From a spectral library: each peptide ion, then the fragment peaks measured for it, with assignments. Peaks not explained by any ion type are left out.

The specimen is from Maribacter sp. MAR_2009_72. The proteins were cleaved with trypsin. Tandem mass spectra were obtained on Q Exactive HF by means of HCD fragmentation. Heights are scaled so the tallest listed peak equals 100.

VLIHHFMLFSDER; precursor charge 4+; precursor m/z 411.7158
120.081	100	imm F
175.119	30	y1
185.165	6	a2
213.160	4	b2
275.125	5	internal HH
286.151	5	y2-H2O
304.162	39	y2
374.220	10	b6(2+)
419.189	12	y3
439.739	5	b7(2+)
600.365	8	b5
653.289	3	y5
747.427	13	b6
878.472	10	b7
Confidence in the match: 99%

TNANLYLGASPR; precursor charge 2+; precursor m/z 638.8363
101.071	14	internal GA-CO
129.065	12	internal GA
136.075	12	imm Y
175.119	27	y1
186.087	15	internal NA
216.098	68	b2
255.143	11	y2-NH3
272.169	11	y2
287.135	18	b3
313.147	11	internal GASP
359.202	14	y3
384.148	18	b4-NH3
401.177	18	b4
430.236	12	y4
487.262	76	y5
514.257	12	b5
600.345	73	y6
763.408	100	y7
876.494	33	y8
990.536	36	y9
1061.571	36	y10
Confidence in the match: 99%

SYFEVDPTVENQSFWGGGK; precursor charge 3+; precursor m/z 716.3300
159.091	9	imm W
223.108	100	a2
249.123	17	internal FE-CO
251.103	34	b2
261.156	10	y3
277.118	41	internal FE
318.178	36	y4
376.187	7	internal FEV
398.170	14	b3
491.211	11	internal FEVD
504.257	34	y5
527.211	14	b4
651.324	24	y6
703.836	9	y13(2+)
738.356	46	y7
741.307	9	b6
849.390	11	y8-NH3
866.414	10	y8
980.458	22	y9
1092.476	12	y10-NH3
1109.500	25	y10
1208.572	7	y11
1406.667	9	y13
Confidence in the match: 99%